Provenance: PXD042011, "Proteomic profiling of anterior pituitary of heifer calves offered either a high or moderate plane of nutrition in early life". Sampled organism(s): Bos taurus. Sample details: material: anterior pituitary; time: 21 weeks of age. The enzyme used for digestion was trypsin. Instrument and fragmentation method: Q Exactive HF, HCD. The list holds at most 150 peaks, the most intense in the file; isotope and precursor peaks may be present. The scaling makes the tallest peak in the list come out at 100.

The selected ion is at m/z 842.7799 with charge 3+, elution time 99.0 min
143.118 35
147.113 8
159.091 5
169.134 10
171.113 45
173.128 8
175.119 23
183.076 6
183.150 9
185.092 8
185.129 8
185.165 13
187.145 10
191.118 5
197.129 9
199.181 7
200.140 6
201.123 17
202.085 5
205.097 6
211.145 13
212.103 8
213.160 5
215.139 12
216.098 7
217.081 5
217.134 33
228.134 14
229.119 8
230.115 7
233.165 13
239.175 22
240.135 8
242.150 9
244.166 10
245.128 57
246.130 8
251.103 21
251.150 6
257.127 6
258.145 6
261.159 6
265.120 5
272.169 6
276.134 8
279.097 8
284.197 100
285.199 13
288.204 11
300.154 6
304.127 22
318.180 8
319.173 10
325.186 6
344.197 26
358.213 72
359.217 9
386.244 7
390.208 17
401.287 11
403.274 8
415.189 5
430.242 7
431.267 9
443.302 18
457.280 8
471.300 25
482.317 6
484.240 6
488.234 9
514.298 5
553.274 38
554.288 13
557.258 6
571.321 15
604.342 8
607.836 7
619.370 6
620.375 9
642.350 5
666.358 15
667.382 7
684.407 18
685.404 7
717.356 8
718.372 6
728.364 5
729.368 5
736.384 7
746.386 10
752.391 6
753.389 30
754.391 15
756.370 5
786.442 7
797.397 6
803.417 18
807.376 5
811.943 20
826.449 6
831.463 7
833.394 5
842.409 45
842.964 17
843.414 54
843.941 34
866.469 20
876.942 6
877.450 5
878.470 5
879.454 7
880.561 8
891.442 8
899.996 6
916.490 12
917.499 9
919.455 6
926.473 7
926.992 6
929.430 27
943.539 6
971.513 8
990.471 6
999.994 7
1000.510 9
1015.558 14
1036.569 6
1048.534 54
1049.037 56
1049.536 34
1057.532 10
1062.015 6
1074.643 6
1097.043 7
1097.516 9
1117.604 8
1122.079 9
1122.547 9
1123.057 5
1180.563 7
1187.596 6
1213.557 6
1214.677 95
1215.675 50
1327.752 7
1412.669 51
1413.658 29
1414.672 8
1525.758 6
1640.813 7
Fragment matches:
m/z 143.118: a2
m/z 171.113: b2
m/z 228.134: y3-H2O
m/z 284.197: b3
m/z 285.199: b3 13C
m/z 325.186: int(NLP)
m/z 344.197: int(PFV)
m/z 358.213: int(LFP)
m/z 359.217: int(LFP) 13C
m/z 403.274: a4
m/z 431.267: b4
m/z 457.280: int(PFVL)
m/z 471.300: int(LLFP)
m/z 484.240: int(PEEK)
m/z 571.321: int(PFVLN)
m/z 684.407: int(PFVLNL)
m/z 685.404: int(PFVLNL) 13C
m/z 717.356: y7
m/z 876.942: y16^2
m/z 877.450: y16^2 13C
m/z 926.473: y17^2
m/z 929.430: y9
m/z 999.994: y18^2
m/z 1048.534: y19^2
m/z 1049.037: y19^2 13C
m/z 1049.536: y19^2 13C2
m/z 1057.532: y10
m/z 1122.079: y20^2
m/z 1412.669: y13
m/z 1525.758: y14
Assignment: GLLFPFVLNLPEEKPDRGEEGAV [probable]
Theoretical neutral mass: 2525.3166 Da
Precursor error: +0.5 ppm
Backbone bonds with an ion: 11 of 22
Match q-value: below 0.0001
Precursor neutral mass: 2525.318 Da